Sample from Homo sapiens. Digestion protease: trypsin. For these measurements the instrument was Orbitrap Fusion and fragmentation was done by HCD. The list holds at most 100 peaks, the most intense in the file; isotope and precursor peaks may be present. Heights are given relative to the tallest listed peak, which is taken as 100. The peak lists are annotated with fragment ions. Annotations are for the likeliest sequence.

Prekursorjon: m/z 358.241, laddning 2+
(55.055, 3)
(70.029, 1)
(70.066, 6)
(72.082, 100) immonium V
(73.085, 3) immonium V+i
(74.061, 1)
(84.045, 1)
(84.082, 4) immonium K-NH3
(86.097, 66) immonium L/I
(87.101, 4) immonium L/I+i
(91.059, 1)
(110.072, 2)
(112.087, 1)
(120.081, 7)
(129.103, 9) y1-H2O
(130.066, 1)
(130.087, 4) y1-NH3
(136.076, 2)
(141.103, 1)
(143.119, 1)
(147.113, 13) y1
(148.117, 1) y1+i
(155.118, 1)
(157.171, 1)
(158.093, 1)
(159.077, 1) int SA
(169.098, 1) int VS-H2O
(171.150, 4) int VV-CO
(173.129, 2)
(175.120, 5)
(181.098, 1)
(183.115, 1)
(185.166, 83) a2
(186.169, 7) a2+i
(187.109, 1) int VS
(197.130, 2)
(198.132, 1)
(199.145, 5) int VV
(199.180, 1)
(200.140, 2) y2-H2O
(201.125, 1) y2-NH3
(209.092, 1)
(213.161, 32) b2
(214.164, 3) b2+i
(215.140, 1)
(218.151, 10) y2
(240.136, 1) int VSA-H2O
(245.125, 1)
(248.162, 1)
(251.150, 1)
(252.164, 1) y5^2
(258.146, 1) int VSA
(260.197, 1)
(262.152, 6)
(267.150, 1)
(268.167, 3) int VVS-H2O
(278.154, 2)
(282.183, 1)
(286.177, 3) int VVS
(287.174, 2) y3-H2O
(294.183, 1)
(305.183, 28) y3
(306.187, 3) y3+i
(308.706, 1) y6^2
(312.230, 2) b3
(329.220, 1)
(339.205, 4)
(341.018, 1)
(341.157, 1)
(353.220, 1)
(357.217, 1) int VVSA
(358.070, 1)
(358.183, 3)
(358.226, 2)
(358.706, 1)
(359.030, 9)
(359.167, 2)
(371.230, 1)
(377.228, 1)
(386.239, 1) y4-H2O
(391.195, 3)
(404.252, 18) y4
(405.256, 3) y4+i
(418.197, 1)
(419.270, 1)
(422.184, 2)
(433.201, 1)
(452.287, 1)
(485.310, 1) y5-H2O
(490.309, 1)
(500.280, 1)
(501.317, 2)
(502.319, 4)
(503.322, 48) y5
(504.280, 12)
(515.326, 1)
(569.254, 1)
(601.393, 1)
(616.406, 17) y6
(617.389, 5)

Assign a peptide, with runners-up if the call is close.
#1 VLVVSAK | 0.99